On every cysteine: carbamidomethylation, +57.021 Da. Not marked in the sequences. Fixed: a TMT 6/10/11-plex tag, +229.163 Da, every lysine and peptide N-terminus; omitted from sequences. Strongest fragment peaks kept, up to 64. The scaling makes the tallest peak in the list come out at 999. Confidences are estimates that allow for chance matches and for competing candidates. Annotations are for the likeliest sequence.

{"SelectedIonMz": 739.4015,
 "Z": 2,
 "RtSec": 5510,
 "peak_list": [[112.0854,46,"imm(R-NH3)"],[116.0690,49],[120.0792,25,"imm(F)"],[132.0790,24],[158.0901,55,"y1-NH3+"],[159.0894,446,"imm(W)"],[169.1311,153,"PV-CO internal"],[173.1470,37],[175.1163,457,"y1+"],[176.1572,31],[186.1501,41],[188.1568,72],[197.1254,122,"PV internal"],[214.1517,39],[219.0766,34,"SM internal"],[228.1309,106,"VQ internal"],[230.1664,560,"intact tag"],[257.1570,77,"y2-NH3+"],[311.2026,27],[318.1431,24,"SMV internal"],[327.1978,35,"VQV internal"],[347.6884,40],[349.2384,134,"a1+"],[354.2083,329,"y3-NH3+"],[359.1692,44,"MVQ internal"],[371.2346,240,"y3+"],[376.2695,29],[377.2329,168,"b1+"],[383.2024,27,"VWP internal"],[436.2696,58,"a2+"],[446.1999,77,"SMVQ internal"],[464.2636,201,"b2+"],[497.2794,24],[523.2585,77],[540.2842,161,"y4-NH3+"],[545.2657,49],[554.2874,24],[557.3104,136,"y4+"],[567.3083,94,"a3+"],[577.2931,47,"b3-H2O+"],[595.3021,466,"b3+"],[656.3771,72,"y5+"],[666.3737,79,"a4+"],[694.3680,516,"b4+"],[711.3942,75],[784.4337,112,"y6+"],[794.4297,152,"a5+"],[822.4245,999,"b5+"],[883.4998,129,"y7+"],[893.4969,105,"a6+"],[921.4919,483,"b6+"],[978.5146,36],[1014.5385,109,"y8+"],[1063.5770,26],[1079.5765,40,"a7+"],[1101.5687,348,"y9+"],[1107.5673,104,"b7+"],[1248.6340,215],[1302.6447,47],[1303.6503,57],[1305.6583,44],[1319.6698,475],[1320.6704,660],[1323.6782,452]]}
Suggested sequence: FSMVQVWPVR - high
Mods: only the fixed ones | Calculated mass: 1476.8114 Da | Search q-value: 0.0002 | Protein: V-type proton ATPase catalytic subunit A (Atp6v1a, P50516) | Precursor neutral mass: 1476.788 Da

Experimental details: The sample was prepared from Mus musculus. The sample: run type: fraction series; material: striatum; mixed conditions: vehicle + L-dopa and sitagliptin + L-dopa; fraction: fraction 09. Protease used: trypsin. The instrument in this experiment was Orbitrap Exploris 240; ions were fragmented by HCD.